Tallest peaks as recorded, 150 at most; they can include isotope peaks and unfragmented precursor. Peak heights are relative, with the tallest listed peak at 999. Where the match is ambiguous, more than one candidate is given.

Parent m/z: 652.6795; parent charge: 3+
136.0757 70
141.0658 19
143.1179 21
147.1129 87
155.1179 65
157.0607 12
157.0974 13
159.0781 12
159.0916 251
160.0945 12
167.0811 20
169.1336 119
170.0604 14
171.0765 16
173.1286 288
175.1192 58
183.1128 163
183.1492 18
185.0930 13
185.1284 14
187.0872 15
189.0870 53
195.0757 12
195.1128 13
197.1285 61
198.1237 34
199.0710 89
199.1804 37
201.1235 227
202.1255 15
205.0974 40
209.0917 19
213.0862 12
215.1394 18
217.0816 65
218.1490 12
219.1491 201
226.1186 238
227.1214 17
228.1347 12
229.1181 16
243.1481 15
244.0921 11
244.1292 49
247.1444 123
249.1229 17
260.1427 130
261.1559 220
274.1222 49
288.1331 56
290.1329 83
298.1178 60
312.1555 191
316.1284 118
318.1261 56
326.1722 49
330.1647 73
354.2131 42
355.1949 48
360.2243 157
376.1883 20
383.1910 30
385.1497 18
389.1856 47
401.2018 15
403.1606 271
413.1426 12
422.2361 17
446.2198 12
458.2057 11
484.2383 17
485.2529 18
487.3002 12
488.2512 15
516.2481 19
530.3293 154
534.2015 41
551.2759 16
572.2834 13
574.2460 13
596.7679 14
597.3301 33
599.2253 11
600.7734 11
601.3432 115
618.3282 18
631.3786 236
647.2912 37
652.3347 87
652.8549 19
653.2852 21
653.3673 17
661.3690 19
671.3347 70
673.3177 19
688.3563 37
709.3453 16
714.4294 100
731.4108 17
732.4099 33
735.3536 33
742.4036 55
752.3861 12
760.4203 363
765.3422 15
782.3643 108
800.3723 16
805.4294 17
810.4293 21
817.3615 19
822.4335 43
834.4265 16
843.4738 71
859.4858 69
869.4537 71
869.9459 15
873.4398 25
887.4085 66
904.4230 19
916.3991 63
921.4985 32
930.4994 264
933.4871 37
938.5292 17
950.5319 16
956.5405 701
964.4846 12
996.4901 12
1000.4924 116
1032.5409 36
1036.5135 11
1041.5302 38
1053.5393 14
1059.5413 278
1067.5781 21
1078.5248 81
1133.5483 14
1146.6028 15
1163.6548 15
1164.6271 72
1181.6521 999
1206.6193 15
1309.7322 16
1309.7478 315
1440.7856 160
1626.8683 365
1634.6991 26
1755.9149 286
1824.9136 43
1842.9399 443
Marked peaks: 147.1129 -> y1 +K; 261.1559 -> y2 +N; 360.2243 -> y3 +V; 530.3293 -> y5 +GI; 631.3786 -> y6 +T; 760.4203 -> y7 +E; 859.4858 -> y8 +V; 956.5405 -> y9 +P; 1181.6521 -> y11 +PQ; 1309.7478 -> y12 +K; 1440.7856 -> y13 +M; 1626.8683 -> y14 +W; 1755.9149 -> y15 +E; 1842.9399 -> y16 +S; 201.1235 -> b2 +LS; 330.1647 -> b3 +E; 516.2481 -> b4 +W; 647.2912 -> b5 +M; 1000.4924 -> b8 +KPQ; 244.1292 -> y2-NH3; 742.4036 -> y7-H2O; 938.5292 -> y9-H2O; 1067.5781 -> y10-NH3; 1164.6271 -> y11-NH3; 805.4294 -> y14-NH3 2+; 869.4537 -> y15-H2O 2+; 183.1128 -> b2-H2O; 312.1555 -> b3-H2O; 173.1286 -> a2; 488.2512 -> a4; 141.0658 -> int TG-H2O; 159.0781 -> int TG; 169.1336 -> int PV-CO; 189.0870 -> int SE-CO; 197.1285 -> int PV; 198.1237 -> int PQ-CO; 199.0710 -> int SE-H2O; 217.0816 -> int SE; 226.1186 -> int PQ; 229.1181 -> int VE; 260.1427 -> int MK; 288.1331 -> int EW-CO; 290.1329 -> int WM-CO; 298.1178 -> int EW-H2O; 316.1284 -> int EW; 318.1261 -> int WM; 326.1722 -> int PVE; 354.2131 -> int KPQ; 385.1497 -> int SEW-H2O; 401.2018 -> int ETGI; 403.1606 -> int SEW; 446.2198 -> int WMK; 484.2383 -> int PVETG; 485.2529 -> int MKPQ; 534.2015 -> int SEWM; 652.3347 -> int PQPVET; 159.0916 -> imm(W); 160.0945 -> imm(W) M+1; 202.1255 -> b2 M+1; 227.1214 -> int PQ M+1
Interpretation: LSEWMKPQPVETGIVNK (near certain)
PTMs: none; Elemental formula: C88H142N22O26S; Monoisotopic mass: 1955.0186 Da; Precursor mass error: -1.0 ppm; Bonds covered: 14 of 16; Species: Nematostella vectensis; Neutral mass: 1955.017 Da; Residues whose order the peaks leave open: P7-Q8, G13-I14

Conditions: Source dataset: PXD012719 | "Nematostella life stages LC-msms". Sample from Nematostella vectensis. Proteolysis was carried out with trypsin. The peptides were measured on Q Exactive. Fragment peaks have been charge-reduced to 1+ wherever their charge could be determined.